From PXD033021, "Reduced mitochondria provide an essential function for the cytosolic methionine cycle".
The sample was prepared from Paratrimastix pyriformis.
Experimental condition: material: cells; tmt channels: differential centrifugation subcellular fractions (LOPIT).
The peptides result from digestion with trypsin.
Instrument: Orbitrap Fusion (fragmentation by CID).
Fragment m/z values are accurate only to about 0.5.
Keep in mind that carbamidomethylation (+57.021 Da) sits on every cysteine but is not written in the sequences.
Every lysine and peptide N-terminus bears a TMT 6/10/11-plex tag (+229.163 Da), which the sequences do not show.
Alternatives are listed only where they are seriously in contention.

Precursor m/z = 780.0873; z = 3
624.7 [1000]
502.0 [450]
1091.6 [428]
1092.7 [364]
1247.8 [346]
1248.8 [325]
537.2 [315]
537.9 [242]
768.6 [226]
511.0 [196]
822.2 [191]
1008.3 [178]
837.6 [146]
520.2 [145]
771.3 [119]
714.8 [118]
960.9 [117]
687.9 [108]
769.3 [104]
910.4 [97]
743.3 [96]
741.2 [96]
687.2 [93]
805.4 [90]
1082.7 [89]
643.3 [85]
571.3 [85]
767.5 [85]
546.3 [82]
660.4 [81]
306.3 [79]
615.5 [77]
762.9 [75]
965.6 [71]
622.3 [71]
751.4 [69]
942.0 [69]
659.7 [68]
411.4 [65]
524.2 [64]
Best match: VIESFNTAPNAQGFLTLMR - probable, 90%
Modifications: only the fixed ones
Elemental formula: C102[13C]4H169N26[15N]O30S
Bonds covered: 10 of 18
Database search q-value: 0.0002
Source protein: Histidine ammonia-lyase (PAPYR_117, A0ABQ8UWS1)
Location: 803-821
Precursor neutral mass: 2337.240 Da
Ions assigned: {"y(2)": 306.3, "y(4)": 520.2, "b(8)++": 546.3, "b(3)": 571.3, "y(11)++": 624.7, "y(12)++": 659.7, "b(12)++": 751.4, "y(14)++": 767.5, "b(5)": 805.4, "y(7)": 837.6, "b(15)++": 910.4, "b(16)++": 960.9, "y(8)": 965.6, "b(17)-H2O++": 1008.3, "b(18)++": 1082.7, "b(8)": 1091.6, "b(8) 13C": 1092.7, "y(11)": 1247.8, "y(11) 13C": 1248.8}